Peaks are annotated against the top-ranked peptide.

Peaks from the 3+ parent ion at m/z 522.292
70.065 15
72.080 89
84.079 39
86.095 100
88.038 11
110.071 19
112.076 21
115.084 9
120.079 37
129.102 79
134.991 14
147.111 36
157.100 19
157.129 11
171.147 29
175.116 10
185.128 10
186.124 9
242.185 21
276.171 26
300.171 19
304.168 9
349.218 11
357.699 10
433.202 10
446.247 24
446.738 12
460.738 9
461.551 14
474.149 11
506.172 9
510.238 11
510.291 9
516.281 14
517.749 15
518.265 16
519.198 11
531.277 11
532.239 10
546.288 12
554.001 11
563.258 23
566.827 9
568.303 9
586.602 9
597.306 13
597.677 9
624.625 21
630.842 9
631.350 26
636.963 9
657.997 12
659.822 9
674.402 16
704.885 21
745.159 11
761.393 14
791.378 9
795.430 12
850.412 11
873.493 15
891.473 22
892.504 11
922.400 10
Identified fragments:
| m/z | ion |
|---|---|
| 70.07 | imm P |
| 84.08 | imm K-NH3 |
| 86.10 | imm L/I |
| 120.08 | imm F |
| 129.10 | a1 |
| 147.11 | y1 |
| 157.10 | b1 |
| 242.19 | y2-H2O |
| 276.17 | a2 |
| 304.17 | b2 |
| 433.20 | b3 |
| 446.25 | y7++ |
| 510.29 | y8++ |
| 516.28 | precursor-H2O+++ |
| 546.29 | b4 |
| 566.83 | y9++ |
| 631.35 | y10++ |
| 704.89 | y11++ |
| 891.47 | y7 |
Matches:
  [Formyl]-KFELKPEEYILK (tentative, 55%)
  K[Formyl]FELKPEEYILK (doubtful, 35%)
Protein: Aspartic proteinase (L484_008067, W9RRG4); Protein positions: 450-461; Neutral mass: 1563.854 Da

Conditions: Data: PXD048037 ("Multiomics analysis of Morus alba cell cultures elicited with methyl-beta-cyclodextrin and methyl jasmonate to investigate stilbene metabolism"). Sample organism: Morus alba. Sample details: material: suspension culture cells; extract: total protein, phenol extraction, tryptic digest. The protein sample was treated with trypsin for digestion. Acquisition: CID on 6550 iFunnel Q-TOF LC/MS.